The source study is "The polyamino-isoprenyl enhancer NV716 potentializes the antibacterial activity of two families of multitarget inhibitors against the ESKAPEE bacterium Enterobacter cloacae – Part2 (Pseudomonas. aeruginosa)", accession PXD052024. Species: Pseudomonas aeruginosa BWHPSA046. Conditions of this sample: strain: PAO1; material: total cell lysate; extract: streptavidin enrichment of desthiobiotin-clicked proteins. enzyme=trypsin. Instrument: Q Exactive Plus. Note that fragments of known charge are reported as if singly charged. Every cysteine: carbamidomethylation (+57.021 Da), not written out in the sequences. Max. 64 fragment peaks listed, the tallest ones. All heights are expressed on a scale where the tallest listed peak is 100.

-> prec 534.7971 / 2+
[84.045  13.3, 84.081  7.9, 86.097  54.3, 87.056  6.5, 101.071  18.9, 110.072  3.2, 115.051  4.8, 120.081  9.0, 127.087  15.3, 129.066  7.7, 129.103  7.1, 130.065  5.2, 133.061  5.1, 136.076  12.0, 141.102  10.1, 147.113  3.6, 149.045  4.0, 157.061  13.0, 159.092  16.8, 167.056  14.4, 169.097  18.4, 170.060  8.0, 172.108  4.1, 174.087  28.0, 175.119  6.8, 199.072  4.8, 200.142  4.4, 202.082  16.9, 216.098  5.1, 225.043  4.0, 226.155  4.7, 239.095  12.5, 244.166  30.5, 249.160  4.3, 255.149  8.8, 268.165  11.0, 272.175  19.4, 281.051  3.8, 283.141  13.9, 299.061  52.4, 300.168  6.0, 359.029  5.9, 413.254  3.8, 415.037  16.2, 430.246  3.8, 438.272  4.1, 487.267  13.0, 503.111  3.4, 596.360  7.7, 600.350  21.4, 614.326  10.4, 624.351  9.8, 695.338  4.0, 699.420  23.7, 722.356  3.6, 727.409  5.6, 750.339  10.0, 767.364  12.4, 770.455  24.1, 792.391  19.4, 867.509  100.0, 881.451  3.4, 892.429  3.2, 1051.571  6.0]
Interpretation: NSPAVLGWPK
Estimated probability: 0.99
Molecular formula: C50H77N13O13
Monoisotopic mass: 1067.5764 Da
Share of listed intensity explained: 51%
Bond coverage: 8 of 9
Observed mass: 1067.580 Da
Interpreted peaks:
147.113	y1
244.166	y2
430.246	y3
487.267	y4
600.350	y5
699.420	y6
770.455	y7
867.509	y8
202.082	b2
129.103	y1-H2O
226.155	y2-H2O
87.056	a1
174.087	a2
141.102	PA-CO internal
169.097	PA internal
268.165	PAV internal
438.272	PAVLG internal
624.351	PAVLGW internal
84.081	K-NH3 immonium
86.097	L/I immonium
159.092	W immonium